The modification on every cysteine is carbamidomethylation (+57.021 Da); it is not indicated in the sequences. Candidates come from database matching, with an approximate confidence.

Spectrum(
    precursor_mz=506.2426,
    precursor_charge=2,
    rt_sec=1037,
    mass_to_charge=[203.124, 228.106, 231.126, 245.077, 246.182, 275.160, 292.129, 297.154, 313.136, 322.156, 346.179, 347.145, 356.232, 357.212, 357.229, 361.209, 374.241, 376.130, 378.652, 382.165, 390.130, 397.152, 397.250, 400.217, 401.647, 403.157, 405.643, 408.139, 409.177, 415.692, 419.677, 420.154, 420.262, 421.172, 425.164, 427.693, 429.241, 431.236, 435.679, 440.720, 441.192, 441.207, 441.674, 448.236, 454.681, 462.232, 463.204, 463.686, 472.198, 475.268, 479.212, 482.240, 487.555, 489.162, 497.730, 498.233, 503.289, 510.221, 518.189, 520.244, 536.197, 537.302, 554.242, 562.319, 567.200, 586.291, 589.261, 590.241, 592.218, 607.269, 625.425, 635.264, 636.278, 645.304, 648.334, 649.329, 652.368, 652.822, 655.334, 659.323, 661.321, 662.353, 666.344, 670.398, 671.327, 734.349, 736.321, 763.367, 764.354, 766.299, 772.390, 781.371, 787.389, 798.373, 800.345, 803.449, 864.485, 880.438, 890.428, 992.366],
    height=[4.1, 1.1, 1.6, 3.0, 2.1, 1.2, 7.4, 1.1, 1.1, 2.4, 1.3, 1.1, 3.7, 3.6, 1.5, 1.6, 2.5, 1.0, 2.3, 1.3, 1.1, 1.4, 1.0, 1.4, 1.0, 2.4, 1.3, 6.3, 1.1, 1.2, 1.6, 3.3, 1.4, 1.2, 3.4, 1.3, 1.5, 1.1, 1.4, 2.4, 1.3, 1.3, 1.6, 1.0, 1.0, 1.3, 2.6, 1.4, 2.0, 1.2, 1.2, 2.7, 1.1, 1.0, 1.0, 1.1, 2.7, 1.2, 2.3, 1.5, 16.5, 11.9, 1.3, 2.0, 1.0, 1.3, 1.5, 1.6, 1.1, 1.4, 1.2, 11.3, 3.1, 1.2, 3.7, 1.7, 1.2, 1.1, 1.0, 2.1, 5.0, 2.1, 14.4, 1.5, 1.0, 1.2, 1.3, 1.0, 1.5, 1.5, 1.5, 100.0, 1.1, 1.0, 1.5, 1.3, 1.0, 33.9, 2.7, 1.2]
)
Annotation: 203.12 (a(2)) | 245.08 (int DE) | 246.18 (y(2)) | 292.13 (int YQ) | 357.21 (y(3)-NH3) | 374.24 (y(3)) | 390.13 (int DEY-H2O) | 403.16 (int EYQ-H2O) | 408.14 (int DEY) | 421.17 (int EYQ) | 440.72 (y(7) 2+) | 497.73 (parent-NH3 2+) | 498.23 (parent-NH3 2+ iso1) | 536.20 (int DEYQ) | 537.30 (y(4)) | 648.33 (y(5)-H2O) | 649.33 (y(5)-NH3) | 666.34 (y(5)) | 763.37 (y(6)-H2O) | 764.35 (y(6)-NH3) | 766.30 (b(6)) | 781.37 (y(6)) | 880.44 (y(7))
Best match: MVDEYQVK [99%]
Mods: none
Molecular formula: C44H70N10O15S
Theoretical neutral mass: 1010.4743 Da
Precursor mass error: -3.6 ppm
Intensity explained: 63%
Bonds covered: 6 of 7
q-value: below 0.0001
Stretches of unproven order: V7-K8

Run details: The origin of the sample is Flavobacterium sp. F52. The proteins underwent trypsin digestion. Recorded on Orbitrap Fusion.